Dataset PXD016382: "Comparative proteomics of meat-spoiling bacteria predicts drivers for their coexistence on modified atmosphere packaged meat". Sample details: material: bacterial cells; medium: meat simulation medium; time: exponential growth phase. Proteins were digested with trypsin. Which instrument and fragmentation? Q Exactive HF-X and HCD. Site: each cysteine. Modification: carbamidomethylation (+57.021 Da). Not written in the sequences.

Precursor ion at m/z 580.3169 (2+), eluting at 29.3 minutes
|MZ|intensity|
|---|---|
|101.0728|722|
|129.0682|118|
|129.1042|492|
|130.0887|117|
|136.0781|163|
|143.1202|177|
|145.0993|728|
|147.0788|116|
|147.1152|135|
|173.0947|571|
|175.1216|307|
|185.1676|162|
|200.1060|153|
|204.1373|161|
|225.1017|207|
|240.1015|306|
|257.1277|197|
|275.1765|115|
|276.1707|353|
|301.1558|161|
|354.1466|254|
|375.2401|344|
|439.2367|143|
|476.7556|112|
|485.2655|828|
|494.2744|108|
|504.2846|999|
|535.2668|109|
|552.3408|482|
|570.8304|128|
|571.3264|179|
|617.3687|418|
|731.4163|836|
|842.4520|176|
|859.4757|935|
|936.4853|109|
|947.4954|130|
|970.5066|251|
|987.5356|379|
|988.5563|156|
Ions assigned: 175.1216 y1 +R; 276.1707 y2 +T; 375.2401 y3 +V; 504.2846 y4 +E; 617.3687 y5 +I; 731.4163 y6 +N; 859.4757 y7 +Q; 987.5356 y8 +Q; 494.2744 y8^2; 173.0947 b2 +TA; 301.1558 b3 +Q; 842.4520 y7-NH3; 970.5066 y8-NH3; 485.2655 y8-H2O^2; 145.0993 a2; 200.1060 int. AQ; 257.1277 int. QQ; 101.0728 immonium Q
Peptide call: TAQQNIEVTR (0.99)
Modifications: none; Monoisotopic mass: 1158.5993 Da; Precursor mass error: +17.2 ppm; Cleavages seen: 8 of 9; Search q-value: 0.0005; Protein: Dihydropteroate synthase (folP, A0A2X0SDD4); Residues: 183-192; Species: Brochothrix thermosphacta; Precursor neutral mass: 1158.619 Da